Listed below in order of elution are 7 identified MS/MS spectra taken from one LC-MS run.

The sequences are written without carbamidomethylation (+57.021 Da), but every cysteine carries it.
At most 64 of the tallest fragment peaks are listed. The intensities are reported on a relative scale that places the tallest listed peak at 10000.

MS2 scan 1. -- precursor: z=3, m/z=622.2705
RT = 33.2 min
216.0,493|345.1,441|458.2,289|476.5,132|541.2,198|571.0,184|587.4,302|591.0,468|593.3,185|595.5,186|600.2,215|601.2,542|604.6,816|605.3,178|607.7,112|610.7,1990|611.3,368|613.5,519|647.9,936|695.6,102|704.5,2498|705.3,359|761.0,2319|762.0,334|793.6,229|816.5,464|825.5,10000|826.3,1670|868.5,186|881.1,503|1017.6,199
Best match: SQEILNVEGM(ox)SCGHCK - 90%
Calculated mass: 1863.7914 Da; Precursor error: -0.9 ppm; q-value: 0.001; Precursor neutral mass: 1863.790 Da
Fragment annotation: 216.0 b2; 345.1 b3; 458.2 b4; 591.0 y10^2+; 647.9 y11^2+; 704.5 y12^2+; 761.0 y13^2+; 816.5 y14-18^2+; 825.5 y14^2+

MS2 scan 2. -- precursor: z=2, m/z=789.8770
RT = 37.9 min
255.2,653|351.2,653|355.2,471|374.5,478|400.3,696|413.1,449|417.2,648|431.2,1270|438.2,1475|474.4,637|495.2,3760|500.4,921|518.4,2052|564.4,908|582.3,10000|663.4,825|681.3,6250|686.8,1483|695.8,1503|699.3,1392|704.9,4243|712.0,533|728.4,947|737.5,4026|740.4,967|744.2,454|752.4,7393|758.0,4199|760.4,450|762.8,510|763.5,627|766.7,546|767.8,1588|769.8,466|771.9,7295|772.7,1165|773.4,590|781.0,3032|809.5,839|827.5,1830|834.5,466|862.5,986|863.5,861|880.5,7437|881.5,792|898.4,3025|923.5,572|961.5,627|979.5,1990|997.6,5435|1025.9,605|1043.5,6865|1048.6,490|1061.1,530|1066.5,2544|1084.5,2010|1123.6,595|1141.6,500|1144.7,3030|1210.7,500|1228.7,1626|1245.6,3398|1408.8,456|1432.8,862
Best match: VAYTTYQAVSGSGM(ox)K - 99%
Calculated mass: 1577.7396 Da; Precursor error: -0.1 ppm; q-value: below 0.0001; Precursor neutral mass: 1577.739 Da
Fragment annotation: 351.2 y3; 417.2 b4-18; 438.2 y4; 495.2 y5; 518.4 b5-18; 582.3 y6; 663.4 y7-18; 681.3 y7; 699.3 b6; 704.9 y13^2+; 740.4 y14^2+; 752.4 y8; 781.0 prec-18^2+; 809.5 b7-18; 827.5 b7; 862.5 y9-18; 880.5 y9; 898.4 b8; 979.5 b9-18; 997.6 b9; 1043.5 y10; 1066.5 b10-18; 1084.5 b10; 1123.6 b11-18; 1141.6 b11; 1144.7 y11; 1210.7 b12-18; 1228.7 b12; 1245.6 y12; 1408.8 y13; 1432.8 b14

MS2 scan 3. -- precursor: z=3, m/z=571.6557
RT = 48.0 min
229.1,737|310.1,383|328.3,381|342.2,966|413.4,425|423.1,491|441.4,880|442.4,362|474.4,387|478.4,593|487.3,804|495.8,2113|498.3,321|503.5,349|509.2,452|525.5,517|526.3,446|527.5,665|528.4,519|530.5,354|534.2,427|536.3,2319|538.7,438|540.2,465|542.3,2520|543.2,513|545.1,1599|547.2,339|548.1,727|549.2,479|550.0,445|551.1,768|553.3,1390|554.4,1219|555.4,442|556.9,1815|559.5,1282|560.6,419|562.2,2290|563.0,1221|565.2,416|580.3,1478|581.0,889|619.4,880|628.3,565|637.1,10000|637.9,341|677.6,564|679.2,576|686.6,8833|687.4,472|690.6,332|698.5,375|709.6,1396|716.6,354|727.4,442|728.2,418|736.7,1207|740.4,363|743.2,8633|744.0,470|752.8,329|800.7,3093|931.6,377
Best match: LDIVIADEKEQGVRK - 99%
Calculated mass: 1711.9468 Da; Precursor error: -0.9 ppm; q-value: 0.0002; Precursor neutral mass: 1711.945 Da
Fragment annotation: 229.1 b2; 342.2 b3; 441.4 b4; 442.4 b4 iso1; 487.3 y8^2+; 495.8 y13^3+; 536.3 b5-18 or y9-17^2+; 545.1 y9^2+; 580.3 y10^2+; 637.1 y11^2+; 686.6 y12^2+; 740.4 b7; 743.2 y13^2+; 800.7 y14^2+

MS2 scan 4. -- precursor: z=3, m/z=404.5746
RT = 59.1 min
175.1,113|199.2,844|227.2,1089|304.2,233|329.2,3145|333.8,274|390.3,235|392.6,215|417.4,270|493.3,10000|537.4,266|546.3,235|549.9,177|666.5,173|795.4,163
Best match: ILPILSDRER - 90%
Calculated mass: 1210.7034 Da; Precursor error: -1.2 ppm; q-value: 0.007; Precursor neutral mass: 1210.702 Da
Fragment annotation: 175.1 y1; 199.2 a2; 227.2 b2; 304.2 y2; 329.2 y8^3+; 493.3 y8^2+

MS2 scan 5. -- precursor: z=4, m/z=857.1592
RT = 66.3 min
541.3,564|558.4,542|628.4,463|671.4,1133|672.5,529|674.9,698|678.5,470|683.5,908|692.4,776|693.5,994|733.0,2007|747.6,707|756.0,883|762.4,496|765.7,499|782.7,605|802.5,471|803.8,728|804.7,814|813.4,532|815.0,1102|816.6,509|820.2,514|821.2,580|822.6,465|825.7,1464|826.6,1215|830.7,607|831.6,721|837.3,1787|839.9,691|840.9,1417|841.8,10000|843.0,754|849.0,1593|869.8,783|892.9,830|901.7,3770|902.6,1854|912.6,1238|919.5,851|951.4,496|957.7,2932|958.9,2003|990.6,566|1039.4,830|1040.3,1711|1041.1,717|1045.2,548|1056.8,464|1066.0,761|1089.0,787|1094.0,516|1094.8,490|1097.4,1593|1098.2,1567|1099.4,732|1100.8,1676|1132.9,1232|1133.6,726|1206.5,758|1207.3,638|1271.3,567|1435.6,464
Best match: KTGATVIGSAEM(ox)ADYLSSYHGVENVHGM(ox)NIGGK - 90%
Calculated mass: 3424.6028 Da; Precursor error: +1.4 ppm; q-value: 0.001; Precursor neutral mass: 3424.608 Da
Fragment annotation: 541.3 b6-17; 558.4 b6; 671.4 b7; 672.5 b7 iso1; 674.9 b14^2+; 692.4 y7; 693.5 y19^3+; 733.0 y14^2+; 804.7 y22^3+ or b16-17^2+; 841.8 y23-18^3+ or y23-17^3+; 849.0 y16-18^2+; 901.7 y17^2+; 1039.4 y19^2+; 1097.4 y20^2+; 1132.9 y21^2+

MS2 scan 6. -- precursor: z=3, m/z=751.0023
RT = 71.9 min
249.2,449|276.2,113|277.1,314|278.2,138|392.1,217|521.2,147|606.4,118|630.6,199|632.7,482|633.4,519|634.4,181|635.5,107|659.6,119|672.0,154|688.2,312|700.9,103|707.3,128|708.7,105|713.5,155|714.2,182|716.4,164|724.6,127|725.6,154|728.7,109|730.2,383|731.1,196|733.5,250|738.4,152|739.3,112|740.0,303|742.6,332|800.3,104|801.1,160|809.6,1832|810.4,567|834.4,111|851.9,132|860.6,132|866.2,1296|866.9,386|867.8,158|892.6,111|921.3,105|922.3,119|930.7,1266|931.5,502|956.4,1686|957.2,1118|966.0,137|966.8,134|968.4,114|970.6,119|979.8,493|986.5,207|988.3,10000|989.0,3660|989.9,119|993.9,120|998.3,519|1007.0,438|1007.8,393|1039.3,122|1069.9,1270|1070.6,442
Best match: LYDEINEDEM(ox)TSEDYLKK - 90%
Calculated mass: 2249.9886 Da; Precursor error: -1.6 ppm; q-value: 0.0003; Precursor neutral mass: 2249.985 Da
Fragment annotation: 249.2 a2; 277.1 b2; 392.1 b3; 688.2 y11^2+; 809.6 y13^2+; 866.2 y14^2+; 930.7 y15^2+; 988.3 y16^2+; 989.0 b16^2+; 1069.9 y17^2+

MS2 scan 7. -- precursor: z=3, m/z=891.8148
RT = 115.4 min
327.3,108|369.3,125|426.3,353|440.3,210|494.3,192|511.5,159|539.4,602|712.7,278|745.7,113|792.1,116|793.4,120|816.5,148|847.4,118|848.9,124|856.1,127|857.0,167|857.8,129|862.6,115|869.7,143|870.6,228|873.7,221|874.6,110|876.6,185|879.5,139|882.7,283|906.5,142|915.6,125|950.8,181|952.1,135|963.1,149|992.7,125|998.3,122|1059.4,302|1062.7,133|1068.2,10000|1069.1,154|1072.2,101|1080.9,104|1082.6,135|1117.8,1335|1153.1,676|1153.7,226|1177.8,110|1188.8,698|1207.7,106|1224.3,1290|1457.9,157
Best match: ILAAAVPLLDDFDIELTEAHHNKK - 90%
Calculated mass: 2672.4174 Da; Precursor error: +1.9 ppm; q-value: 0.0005; Precursor neutral mass: 2672.423 Da
Fragment annotation: 440.3 b5; 712.7 y18^3+; 1068.2 y18^2+; 1117.8 y19^2+; 1153.1 y20^2+; 1188.8 y21^2+; 1224.3 y22^2+

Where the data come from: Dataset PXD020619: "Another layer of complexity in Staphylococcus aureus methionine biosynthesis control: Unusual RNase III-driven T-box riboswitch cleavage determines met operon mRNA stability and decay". Sample origin: Staphylococcus aureus subsp. aureus str. Newman. Digest: trypsin. Frag. method: CID. Fragment masses are of low resolution, good to about 0.5 m/z.